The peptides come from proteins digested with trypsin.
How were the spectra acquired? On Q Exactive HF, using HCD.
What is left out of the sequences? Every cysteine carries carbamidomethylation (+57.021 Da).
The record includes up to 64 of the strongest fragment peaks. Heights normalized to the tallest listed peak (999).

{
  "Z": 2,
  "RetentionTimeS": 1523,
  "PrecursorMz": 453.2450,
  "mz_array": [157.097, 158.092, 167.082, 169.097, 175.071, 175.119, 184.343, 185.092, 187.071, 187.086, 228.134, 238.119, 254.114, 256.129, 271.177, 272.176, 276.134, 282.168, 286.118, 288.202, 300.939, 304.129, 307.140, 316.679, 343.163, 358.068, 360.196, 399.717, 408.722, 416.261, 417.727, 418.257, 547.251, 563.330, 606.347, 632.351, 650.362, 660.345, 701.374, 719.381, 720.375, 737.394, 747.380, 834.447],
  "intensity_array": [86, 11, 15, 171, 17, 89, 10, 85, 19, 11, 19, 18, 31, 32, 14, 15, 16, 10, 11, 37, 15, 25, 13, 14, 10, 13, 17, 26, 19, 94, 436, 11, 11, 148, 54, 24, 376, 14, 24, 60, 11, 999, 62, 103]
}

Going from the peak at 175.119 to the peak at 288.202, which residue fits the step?
Gap of 113.083 observed, consistent with residue mass 113.084 for leucine or isoleucine (L/I).

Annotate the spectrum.
175.119 y1 +R | 288.202 y2 +I | 416.261 y3 +Q | 563.330 y4 +F | 282.168 y4++ | 650.362 y5 +S | 737.394 y6 +S | 834.447 y7 +P | 417.727 y7++ | 169.097 b2 +AP | 256.129 b3 +S | 343.163 b4 +S | 158.092 y1-NH3 | 271.177 y2-NH3 | 632.351 y5-H2O | 316.679 y5-H2O++ | 719.381 y6-H2O | 360.196 y6-H2O++ | 408.722 y7-H2O++ | 238.119 b3-H2O | 228.134 a3 | 157.097 internal-PS-CO | 167.082 internal-PS-H2O | 175.071 internal-SS | 185.092 internal-PS | 276.134 internal-FQ | 547.251 internal-PSSFQ

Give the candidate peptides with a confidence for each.
1) APSSFQIR, 0.99

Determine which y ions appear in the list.
y1, y2, y3, y4, y5, y6 and y7.

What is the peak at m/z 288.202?
It is y2 at m/z 288.202: the last 2 residues (IR), charge 1+.

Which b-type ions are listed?
b2, b3 and b4.